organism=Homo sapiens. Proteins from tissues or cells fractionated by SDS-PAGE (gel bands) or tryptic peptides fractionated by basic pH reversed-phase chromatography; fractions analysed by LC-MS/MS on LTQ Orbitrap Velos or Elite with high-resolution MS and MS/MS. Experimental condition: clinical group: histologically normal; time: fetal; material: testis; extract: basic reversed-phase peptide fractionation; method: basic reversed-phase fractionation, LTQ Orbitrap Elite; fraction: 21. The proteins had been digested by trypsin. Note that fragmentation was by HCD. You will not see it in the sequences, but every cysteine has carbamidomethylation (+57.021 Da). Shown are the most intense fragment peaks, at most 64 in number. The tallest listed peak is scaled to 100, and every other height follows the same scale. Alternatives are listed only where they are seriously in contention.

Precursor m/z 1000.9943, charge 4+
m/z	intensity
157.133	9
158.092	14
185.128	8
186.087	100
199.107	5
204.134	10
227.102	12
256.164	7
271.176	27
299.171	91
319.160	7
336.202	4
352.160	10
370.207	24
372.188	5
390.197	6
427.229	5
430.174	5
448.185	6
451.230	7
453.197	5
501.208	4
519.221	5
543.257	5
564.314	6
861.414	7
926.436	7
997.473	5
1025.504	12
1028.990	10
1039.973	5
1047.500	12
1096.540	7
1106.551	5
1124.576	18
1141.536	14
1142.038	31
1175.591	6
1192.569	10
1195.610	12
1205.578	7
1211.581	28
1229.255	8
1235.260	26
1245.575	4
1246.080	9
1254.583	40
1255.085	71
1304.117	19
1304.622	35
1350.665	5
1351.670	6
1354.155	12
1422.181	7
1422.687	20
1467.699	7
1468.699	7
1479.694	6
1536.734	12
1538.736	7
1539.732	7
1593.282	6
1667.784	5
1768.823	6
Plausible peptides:
* [+43.0058]-AALAGGTTMIIDHVVPEPESSLTEAYEKWREWADGK	0.99
Modifications: carbamylation on the N-terminus | Elemental formula: C177H270N46O58S | Calculated mass: 3999.9313 Da | Bond coverage: 20 of 35 | Source protein: Dihydropyrimidinase-related protein 3 (DPYSL3, Q14195) | Organism: Homo sapiens | Precursor neutral mass: 3999.948 Da | Order not fixed by the main ion series: A1-A2, G6-I11, H13-V14, P16-E17, P18-L22, R30-W32, G35-K36
Labelled peaks:
b2	186.087
b3	299.171
y21++ 13C	1255.085
y21++	1254.583
y10	1304.622
y19++ 13C	1142.038
a3	271.176
b4	370.207
y24++ 13C	1422.687
y22++	1304.117
a2	158.092
y19++	1141.536
y8	1047.500
int. PE	227.102
int. DHV	352.160
y2	204.134
y21-NH3++	1246.080
int. AL-CO	157.133
int. AL	185.128
y7	861.414
int. ALA	256.164
y11 13C	1468.699
y12 13C	1539.732
y11	1467.699
int. DHVV	451.230
y24++	1422.181
y3	319.160
y12	1538.736
y4	390.197
y14	1768.823
y9	1175.591
y25++	1479.694
y13	1667.784
int. WADG	430.174
int. PE-CO	199.107
y4-H2O	372.188
int. PEPE	453.197
b5	427.229
y21-H2O++	1245.575
int. HVV	336.202